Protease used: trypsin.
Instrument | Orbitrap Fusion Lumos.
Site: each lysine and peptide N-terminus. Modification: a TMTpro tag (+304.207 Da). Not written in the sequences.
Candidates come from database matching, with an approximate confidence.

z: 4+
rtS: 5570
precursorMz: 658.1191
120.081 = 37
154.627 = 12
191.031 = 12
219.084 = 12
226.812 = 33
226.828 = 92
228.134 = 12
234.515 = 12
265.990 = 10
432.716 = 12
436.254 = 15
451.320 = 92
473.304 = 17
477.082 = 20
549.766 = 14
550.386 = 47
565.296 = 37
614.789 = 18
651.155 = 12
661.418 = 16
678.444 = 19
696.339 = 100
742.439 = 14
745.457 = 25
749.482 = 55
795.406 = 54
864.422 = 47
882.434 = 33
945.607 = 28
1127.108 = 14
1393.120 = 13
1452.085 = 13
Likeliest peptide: MEMVSFSELVLNPVAQVK (confidence 0.99)
Modifications: only the fixed ones; Elemental formula: C106[13C]14H199N23[15N]4O33S2; Precursor error: -1.6 ppm; Explained intensity: 64%; Cleavages seen: 10 of 17; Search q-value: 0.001; Order taken from the database: F6-N12, P13-V14
Fragment ions:
- 451.320: y1
- 550.386: y2
- 678.444: y3
- 749.482: y4
- 945.607: y6
- 473.304: y6²⁺
- 436.254: b1
- 565.296: b2
- 696.339: b3
- 795.406: b4
- 882.434: b5
- 661.418: y3-NH3
- 864.422: b5-H2O
- 228.134: int(LN)
- 120.081: imm(F)